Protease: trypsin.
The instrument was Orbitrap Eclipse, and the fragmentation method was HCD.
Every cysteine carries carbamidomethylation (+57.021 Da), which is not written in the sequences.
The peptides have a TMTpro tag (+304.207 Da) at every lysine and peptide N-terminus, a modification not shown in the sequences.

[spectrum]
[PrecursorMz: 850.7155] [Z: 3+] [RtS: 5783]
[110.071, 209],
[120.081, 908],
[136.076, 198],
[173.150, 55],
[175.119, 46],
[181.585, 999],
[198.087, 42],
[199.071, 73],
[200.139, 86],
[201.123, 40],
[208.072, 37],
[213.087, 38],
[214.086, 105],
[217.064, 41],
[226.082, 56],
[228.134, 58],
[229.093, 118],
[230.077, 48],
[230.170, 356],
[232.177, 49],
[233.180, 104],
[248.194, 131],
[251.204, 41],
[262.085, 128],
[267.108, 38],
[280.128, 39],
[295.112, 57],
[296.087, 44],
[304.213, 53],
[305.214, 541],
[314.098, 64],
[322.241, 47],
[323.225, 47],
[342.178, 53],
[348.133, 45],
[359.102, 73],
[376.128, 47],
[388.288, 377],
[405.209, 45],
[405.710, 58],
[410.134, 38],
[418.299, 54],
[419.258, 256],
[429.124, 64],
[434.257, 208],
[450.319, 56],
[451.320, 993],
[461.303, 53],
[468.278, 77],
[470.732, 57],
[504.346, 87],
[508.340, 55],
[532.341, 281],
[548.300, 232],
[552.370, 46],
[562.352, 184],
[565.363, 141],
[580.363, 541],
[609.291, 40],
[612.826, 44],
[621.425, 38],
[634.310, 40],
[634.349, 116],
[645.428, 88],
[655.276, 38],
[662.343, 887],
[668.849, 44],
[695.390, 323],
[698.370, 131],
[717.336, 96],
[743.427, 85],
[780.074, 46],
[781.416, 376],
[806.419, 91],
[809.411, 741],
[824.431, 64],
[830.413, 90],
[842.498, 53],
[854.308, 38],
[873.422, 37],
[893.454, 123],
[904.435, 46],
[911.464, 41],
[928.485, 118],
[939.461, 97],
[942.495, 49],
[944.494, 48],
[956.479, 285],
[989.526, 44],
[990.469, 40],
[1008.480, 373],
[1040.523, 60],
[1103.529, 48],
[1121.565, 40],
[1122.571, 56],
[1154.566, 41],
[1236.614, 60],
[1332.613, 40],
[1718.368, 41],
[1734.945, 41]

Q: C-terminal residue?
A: K (lysine).

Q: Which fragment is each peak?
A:
451.320 y1 +K
580.363 y2 +E
695.390 y3 +D
824.431 y4 +E
434.257 b1 +E
548.300 b2 +N
662.343 b3 +N
809.411 b4 +F
956.479 b5 +F
562.352 y2-H2O
806.419 y4-H2O
893.454 y5-H3PO4
1008.480 y6-H3PO4
1121.565 y7-H3PO4
939.461 b5-NH3
634.349 a3
781.416 a4
928.485 a5
200.139 internal NL-CO
228.134 internal NL
229.093 internal NN
262.085 internal M[Oxidation]N
295.112 internal FM[Oxidation]
342.178 internal NNL
376.128 internal M[Oxidation]NN
120.081 imm F
305.214 whole tag

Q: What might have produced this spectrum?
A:
1) ENNFFM[Oxidation]NNLDS[Phospho]EDEK | 99%